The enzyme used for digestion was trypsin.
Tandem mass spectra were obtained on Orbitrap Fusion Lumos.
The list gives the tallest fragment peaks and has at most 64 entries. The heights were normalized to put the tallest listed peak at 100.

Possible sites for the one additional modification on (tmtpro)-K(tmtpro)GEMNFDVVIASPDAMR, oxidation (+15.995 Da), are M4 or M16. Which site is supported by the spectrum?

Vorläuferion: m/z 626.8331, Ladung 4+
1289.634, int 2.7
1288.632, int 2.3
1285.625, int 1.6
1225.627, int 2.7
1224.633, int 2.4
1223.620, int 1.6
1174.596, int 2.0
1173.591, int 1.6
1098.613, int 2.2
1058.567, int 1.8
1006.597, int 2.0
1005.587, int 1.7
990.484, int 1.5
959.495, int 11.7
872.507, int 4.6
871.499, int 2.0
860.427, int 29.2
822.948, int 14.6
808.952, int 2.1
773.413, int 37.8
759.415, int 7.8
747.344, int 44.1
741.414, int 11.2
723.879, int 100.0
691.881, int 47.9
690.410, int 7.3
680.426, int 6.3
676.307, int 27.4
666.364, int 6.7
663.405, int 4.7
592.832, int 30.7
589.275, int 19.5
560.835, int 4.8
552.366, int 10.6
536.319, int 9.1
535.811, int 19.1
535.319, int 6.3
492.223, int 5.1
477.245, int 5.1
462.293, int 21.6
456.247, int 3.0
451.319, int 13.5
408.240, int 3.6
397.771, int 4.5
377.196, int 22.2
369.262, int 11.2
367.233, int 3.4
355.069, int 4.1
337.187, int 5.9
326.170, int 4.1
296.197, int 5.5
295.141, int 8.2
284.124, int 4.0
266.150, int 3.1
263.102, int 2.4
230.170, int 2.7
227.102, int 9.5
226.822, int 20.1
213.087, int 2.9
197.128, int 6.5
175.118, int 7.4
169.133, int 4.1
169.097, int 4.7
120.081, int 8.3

For b7^2 at 723.879, y7 at 747.344 and b8^2 at 773.413, M4 gives a match and placement on M16 gives none. The residue carrying it is M4: (tmtpro)-K(tmtpro)GEM(ox)NFDVVIASPDAMR.

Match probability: 0.99
Interpreted peaks:
175.118	y1
377.196	y3
492.223	y4
589.275	y5
295.141	y5^2
676.307	y6
747.344	y7
860.427	y8
959.495	y9
1058.567	y10
1173.591	y11
369.262	b1^2
397.771	b2^2
462.293	b3^2
535.811	b4^2
592.832	b5^2
666.364	b6^2
723.879	b7^2
773.413	b8^2
822.948	b9^2
213.087	internal PD
263.102	internal FD
284.124	internal PDA
120.081	immonium F
1174.596	y11 M+1